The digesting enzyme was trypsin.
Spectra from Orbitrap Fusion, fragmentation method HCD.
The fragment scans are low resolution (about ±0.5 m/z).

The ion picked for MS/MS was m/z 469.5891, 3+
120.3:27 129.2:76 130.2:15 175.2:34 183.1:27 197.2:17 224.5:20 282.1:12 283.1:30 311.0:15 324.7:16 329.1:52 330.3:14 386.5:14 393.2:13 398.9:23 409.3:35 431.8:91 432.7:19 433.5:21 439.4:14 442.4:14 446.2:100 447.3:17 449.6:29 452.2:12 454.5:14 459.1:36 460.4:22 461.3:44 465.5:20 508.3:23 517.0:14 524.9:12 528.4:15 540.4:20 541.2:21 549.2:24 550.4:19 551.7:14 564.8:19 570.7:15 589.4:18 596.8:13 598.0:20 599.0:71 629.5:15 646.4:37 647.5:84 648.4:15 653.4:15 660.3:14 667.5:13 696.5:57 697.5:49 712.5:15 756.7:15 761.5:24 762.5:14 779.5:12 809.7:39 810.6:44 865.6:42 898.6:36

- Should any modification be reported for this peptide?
  No modification to report.

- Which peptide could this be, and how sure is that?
  IPGQIHDGFLPGR
Certainty: 99%

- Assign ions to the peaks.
  120.3 -> imm(F); 175.2 -> y1; 183.1 -> a2; 329.1 -> y3; 442.4 -> y4; 570.7 -> y10++; 589.4 -> y5; 599.0 -> y11++; 646.4 -> y6 or b6; 647.5 -> y12++; 761.5 -> y7 or b7; 898.6 -> y8

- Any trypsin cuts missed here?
  The peptide contains none.

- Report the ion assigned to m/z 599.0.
  What appears at m/z 599.0 is y11++, namely the last 11 residues (GQIHDGFLPGR), charge 2+.

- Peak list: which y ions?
  y1, y3, y4, y5, y8, y10, y11 and y12.

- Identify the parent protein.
  Mth938-like domain-containing protein (KEC54_23680, A0A2N9AKE1), residues 6 to 18; number of other genes with the same peptide: 1.